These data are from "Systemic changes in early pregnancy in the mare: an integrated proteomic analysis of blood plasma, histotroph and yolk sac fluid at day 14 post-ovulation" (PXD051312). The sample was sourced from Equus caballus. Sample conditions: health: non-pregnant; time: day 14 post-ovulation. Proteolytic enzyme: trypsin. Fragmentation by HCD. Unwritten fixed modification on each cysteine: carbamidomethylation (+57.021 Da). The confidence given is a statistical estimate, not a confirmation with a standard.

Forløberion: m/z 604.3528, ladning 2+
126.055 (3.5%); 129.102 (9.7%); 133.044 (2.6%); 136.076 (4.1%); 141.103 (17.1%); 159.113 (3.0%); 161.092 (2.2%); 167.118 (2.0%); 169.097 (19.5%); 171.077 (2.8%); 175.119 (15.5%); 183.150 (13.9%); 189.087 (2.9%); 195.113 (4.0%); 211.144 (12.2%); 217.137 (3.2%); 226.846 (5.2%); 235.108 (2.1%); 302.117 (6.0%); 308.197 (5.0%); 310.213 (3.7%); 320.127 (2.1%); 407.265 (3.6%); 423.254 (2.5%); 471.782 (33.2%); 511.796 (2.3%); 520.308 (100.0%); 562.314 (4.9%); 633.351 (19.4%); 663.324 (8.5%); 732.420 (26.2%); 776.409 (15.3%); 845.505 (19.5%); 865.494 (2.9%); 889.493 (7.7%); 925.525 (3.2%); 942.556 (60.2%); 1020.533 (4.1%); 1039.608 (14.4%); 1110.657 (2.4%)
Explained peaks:
mz,ion
175.12,y1 +R
562.31,y4 +CVK
633.35,y5 +A
732.42,y6 +V
845.51,y7 +L
423.25,y7(2+)
942.56,y8 +P
471.78,y8(2+)
1039.61,y9 +P
520.31,y9(2+)
1110.66,y10 +A
169.10,b2 +PA
925.53,y8-NH3
511.80,y9-NH3(2+)
141.10,a2
167.12,PP-CO internal
183.15,PL-CO internal
195.11,PP internal
211.14,PL internal
308.20,PPL internal
310.21,PLV internal
407.27,PPLV internal
133.04,imm. C(cam)
Plausible peptides:
#1 PAPPLVACVKR (confidence 0.99)
Mods: only the fixed ones
Formula: C54H94N16O13S
Calculated monoisotopic mass: 1206.6907 Da
Error: +0.3 ppm
Backbone bonds with an ion: 8 of 10
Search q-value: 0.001
Observed mass: 1206.691 Da
Peptide ends: one end was not made by the enzyme